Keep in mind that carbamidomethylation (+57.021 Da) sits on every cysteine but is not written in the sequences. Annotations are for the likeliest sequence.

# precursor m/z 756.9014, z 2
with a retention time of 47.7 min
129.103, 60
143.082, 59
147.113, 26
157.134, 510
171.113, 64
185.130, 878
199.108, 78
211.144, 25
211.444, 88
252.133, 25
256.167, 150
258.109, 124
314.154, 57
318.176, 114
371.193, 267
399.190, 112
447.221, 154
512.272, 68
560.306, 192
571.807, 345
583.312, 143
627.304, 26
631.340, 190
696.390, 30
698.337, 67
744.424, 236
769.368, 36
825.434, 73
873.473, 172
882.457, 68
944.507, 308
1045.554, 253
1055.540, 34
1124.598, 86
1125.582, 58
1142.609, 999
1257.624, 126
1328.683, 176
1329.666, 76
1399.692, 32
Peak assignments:
mz,ion
147.113,y1
318.176,y3
447.221,y4
560.306,y5
631.340,y6
744.424,y7
873.473,y8
944.507,y9
1045.554,y10
1142.609,y11
571.807,y11²⁺
1257.624,y12
1328.683,y13
1399.692,y14
185.130,b2
256.167,b3
371.193,b4
769.368,b8
882.457,b9
129.103,y1-H2O
1124.598,y11-H2O
1125.582,y11-NH3
157.134,a2
143.082,int(AA)
171.113,int(PT-CO)
199.108,int(PT)
258.109,int(AAD)
399.190,int(PTAE)
512.272,int(PTAEL)
583.312,int(PTAELA)
Candidates:
1) LAADPTAELALEGNK: confident, 99%
Elemental formula: C65H109N17O24; Precursor error: +3.4 ppm; Intensity explained: 92%; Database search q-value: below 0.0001; Protein's organism: Brucella abortus; Observed mass: 1511.788 Da; Order not shown by the fragments: G13-N14

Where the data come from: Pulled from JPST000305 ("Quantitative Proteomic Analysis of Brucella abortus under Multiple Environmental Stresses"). Species sampled: Brucella abortus. The sample: strain: 104-M; material: cells. Enzymatic digestion was performed using trypsin. Mass spectrometer: Q Exactive.